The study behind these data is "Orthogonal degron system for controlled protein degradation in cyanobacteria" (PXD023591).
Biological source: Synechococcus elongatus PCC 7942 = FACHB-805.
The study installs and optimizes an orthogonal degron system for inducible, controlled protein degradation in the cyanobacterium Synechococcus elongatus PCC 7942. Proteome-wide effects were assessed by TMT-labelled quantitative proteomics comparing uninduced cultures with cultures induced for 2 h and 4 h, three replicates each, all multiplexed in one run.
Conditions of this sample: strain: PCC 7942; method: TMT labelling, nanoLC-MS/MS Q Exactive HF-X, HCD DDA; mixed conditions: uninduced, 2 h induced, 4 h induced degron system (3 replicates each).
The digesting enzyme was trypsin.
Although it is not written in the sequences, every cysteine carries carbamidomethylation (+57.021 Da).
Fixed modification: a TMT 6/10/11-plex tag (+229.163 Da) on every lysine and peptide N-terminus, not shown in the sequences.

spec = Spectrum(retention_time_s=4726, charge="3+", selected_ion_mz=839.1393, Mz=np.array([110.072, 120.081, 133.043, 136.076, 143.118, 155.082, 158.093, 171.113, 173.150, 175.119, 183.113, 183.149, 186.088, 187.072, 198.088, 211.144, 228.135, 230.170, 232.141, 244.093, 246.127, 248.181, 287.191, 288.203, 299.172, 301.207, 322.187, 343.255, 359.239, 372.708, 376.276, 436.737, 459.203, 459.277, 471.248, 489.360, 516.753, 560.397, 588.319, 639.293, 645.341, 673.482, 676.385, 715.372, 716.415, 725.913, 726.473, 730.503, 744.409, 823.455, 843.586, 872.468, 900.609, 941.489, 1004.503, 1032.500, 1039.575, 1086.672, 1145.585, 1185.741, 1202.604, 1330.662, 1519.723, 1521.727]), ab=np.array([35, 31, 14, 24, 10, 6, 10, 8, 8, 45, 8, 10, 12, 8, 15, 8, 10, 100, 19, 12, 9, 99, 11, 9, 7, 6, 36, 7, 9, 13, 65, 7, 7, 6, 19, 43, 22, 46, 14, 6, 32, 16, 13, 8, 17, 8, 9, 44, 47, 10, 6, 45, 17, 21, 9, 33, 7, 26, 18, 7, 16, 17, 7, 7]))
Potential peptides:
1. TGAEGVQCIGQVGEGLGLAIK: almost certain
Modifications: only the fixed ones
Chemical formula: C103[13C]8H189N27[15N]2O34S
Theoretical neutral mass: 2514.3882 Da
Backbone bonds with an ion: 17 of 20
Protein: Asparaginase (Synpcc7942_0166, Q31RX1)
Protein's organism: Synechococcus elongatus
Measured neutral mass: 2514.396 Da
What each peak is: y1+ at 376.276; y2+ at 489.360; y3+ at 560.397; y4+ at 673.482; y5+ at 730.503; y6+ at 843.586; y7+ at 900.609; y9+ at 1086.672; y10+ at 1185.741; b3+ at 459.277; b4+ at 588.319; b5+ at 645.341; b6+ at 744.409; b7+ at 872.468; b8+ at 1032.500; b9+ at 1145.585; b10+ at 1202.604; b11+ at 1330.662; a6+ at 716.415; a8+ at 1004.503; int(GLG) at 228.135; int(GEG) at 244.093; int(IGQ) at 299.172; int(QCIG) at 459.203; C(cam) immonium at 133.043; cleaved tag at 230.170